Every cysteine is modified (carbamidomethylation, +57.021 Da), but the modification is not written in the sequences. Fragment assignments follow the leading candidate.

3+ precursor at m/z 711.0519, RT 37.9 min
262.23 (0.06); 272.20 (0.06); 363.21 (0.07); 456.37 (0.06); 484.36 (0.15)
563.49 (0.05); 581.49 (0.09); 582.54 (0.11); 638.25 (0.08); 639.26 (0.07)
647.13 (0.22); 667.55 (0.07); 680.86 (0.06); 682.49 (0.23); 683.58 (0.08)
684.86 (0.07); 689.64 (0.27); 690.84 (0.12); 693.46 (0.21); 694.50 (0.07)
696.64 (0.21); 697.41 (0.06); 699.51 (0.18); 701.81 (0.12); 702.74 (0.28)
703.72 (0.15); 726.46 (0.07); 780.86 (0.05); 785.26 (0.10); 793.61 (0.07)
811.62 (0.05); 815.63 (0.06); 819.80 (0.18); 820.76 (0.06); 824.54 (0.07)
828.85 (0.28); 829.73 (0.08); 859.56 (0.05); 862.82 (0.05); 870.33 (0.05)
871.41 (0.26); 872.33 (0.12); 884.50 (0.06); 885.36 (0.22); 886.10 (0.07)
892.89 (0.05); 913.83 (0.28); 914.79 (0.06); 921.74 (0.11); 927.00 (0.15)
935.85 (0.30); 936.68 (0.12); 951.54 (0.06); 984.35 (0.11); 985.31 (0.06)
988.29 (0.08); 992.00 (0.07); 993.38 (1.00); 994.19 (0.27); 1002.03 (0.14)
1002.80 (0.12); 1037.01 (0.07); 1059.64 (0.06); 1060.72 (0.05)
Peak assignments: 262.23 is y2 | 272.20 is b2 | 363.21 is y3 | 484.36 is b4 | 581.49 is b5 | 582.54 is b10++ | 726.46 is y6 | 785.26 is b13++ | 811.62 is b7 | 824.54 is y14++ | 828.85 is b14++ | 885.36 is b15++ | 921.74 is y16-H2O++ | 935.85 is b16++ | 951.54 is y8-NH3 | 988.29 is y17++ | 993.38 is b17++
Top candidate: RDVIPETPVRIEYSLTDK (almost certain)
Molecular formula: C94H155N25O31 | Mass error: +0.8 ppm | Cleavages seen: 12 of 17 | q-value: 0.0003 | Protein match: Uncharacterized HTH-type transcriptional regulator YvaP (yvaP, O32238) | Precursor neutral mass: 2130.134 Da | Order not shown by the fragments: V3-I4, E6-T7, P8-R10, I11-E12

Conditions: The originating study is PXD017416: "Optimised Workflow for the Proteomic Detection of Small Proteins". Organism(s): Bacillus subtilis subsp. subtilis str. 168. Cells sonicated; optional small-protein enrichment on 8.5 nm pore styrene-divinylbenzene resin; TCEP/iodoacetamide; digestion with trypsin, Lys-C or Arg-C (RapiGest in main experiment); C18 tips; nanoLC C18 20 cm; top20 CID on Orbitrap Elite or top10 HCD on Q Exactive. Peptides were generated by digestion with trypsin. Acquired with CID fragmentation. Fragment tolerance: 0.5 m/z.